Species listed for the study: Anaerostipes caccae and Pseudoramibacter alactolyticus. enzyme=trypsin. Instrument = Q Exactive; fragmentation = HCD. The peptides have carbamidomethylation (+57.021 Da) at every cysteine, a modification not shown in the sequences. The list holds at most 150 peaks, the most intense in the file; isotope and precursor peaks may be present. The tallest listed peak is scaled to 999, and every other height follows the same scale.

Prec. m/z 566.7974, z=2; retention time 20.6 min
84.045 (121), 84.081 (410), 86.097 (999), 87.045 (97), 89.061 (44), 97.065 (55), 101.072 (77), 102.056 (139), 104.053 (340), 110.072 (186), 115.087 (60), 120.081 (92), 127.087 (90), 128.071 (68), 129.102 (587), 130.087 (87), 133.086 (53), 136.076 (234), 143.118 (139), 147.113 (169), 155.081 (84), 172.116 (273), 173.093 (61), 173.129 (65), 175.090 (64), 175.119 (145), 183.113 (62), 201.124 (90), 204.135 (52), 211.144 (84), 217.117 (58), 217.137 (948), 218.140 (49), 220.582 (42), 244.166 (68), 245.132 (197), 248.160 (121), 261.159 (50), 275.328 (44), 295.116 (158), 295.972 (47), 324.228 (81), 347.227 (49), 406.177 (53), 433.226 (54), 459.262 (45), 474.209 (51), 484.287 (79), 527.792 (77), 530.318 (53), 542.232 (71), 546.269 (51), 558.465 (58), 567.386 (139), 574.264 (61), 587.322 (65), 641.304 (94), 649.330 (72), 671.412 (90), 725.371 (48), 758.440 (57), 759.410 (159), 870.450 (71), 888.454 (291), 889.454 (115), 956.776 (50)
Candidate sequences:
#1 MIEFQHVTK: very high, 99%
Modified residues: none
Chemical formula: C51H81N13O14S
Monoisotopic mass: 1131.5747 Da
Bonds covered: 6 of 8
Source protein: Quaternary amine transport ATP-binding protein (proV, B0MJK1)
Location: 1-9
Neutral mass: 1131.580 Da
Interpreted peaks: Imm-E-H2O = 84.05 | Imm-K-NH3 = 84.08 | Imm-L/I = 86.10 | Imm-Q = 101.07 | Imm-E = 102.06 | Imm-M = 104.05 | Imm-H = 110.07 | Imm-F = 120.08 | y1-H2O = 129.10 | y1-NH3 = 130.09 | y1 = 147.11 | int. VT-CO = 173.13 | int. VT-H2O = 183.11 | int. VT = 201.12 | a2 = 217.14 | a2 iso1 = 218.14 | b2 = 245.13 | y2 = 248.16 | y3 = 347.23 | y4 = 484.29 | int. EFQH = 542.23 | y6 = 759.41 | y7-H2O = 870.45 | y7 = 888.45 | y7 iso1 = 889.45